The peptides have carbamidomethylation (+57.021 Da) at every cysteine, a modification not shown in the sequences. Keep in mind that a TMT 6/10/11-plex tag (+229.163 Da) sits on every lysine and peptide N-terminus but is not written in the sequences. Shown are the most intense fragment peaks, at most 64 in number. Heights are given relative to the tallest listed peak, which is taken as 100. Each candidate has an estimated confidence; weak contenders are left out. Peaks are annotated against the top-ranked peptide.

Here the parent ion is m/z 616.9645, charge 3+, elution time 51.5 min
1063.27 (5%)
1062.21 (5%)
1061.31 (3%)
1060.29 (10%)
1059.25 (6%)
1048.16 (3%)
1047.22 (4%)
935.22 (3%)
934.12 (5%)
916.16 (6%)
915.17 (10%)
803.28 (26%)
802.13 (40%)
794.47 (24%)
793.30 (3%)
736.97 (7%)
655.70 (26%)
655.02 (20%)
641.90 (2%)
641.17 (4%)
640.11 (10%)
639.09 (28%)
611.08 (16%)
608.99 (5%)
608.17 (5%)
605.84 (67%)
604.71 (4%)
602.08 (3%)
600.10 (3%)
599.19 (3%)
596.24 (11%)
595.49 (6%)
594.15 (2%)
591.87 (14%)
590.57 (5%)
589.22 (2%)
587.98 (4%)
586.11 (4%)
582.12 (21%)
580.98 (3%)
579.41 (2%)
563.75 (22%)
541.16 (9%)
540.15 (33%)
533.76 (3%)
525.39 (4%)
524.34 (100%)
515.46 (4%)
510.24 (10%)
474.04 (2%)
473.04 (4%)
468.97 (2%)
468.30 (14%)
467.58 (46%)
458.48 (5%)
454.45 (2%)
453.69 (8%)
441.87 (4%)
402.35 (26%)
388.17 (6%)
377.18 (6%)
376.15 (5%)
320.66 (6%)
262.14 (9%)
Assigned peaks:
y2: 262.14
y3: 377.18
b5²⁺: 402.35
b6²⁺: 467.58
b7²⁺: 524.34
y4: 540.15
y4 13C: 541.16
y9-H2O²⁺: 596.24
b8²⁺: 605.84
p-H2O³⁺: 611.08
y5: 639.09
b9²⁺: 655.70
b11²⁺: 794.47
y6: 802.13
y7: 915.17
y7 13C: 916.16
b6: 934.12
b6 13C: 935.22
b7: 1047.22
b7 13C: 1048.16
Putative peptide: AHSDYMLYVYDSR [99%]
Formula: C80[13C]4H122N19[15N]O25S
Share of listed intensity explained: 62%
Backbone bonds with an ion: 7 of 12
Stretches of unproven order: A1-Y5, S12-R13

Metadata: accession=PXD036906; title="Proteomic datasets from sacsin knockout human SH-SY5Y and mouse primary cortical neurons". Source organism: Mus musculus. Digest: trypsin. How were the ions fragmented? By CID. Fragment tolerance: 0.5 m/z.